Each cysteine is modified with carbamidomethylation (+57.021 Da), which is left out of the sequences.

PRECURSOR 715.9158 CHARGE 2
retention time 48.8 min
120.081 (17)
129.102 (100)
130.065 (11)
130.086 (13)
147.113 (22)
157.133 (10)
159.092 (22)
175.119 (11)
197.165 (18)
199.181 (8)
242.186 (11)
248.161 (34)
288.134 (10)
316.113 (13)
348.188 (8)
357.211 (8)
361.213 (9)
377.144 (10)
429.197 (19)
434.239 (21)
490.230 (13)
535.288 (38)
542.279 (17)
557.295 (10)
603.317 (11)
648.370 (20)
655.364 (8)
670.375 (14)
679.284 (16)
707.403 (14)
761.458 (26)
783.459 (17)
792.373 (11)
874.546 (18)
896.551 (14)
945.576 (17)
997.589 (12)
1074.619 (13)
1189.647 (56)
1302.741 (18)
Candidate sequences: {"KIDEAILITWTK": "99%"}
Mods: none | Elemental formula: C67H111N15O19 | Calculated monoisotopic mass: 1429.8181 Da | Share of listed intensity explained: 76% | Source protein: Hexokinase-1 (HK1, P19367) | Organism: Homo sapiens | Order not shown by the fragments: none
Fragment matches: 147.113 -> y1 | 248.161 -> y2 | 434.239 -> y3 | 535.288 -> y4 | 648.370 -> y5 | 761.458 -> y6 | 874.546 -> y7 | 945.576 -> y8 | 1074.619 -> y9 | 1189.647 -> y10 | 1302.741 -> y11 | 242.186 -> b2 | 357.211 -> b3 | 557.295 -> b5 | 670.375 -> b6 | 783.459 -> b7 | 896.551 -> b8 | 997.589 -> b9 | 129.102 -> y1-18 | 130.086 -> y1-17 | 707.403 -> precursor-17(2+) | 288.134 -> internal TW | 316.113 -> internal DEA | 429.197 -> internal IDEA | 159.092 -> imm W

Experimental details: The sample was taken from Homo sapiens. Tandem mass spectra were obtained by HCD.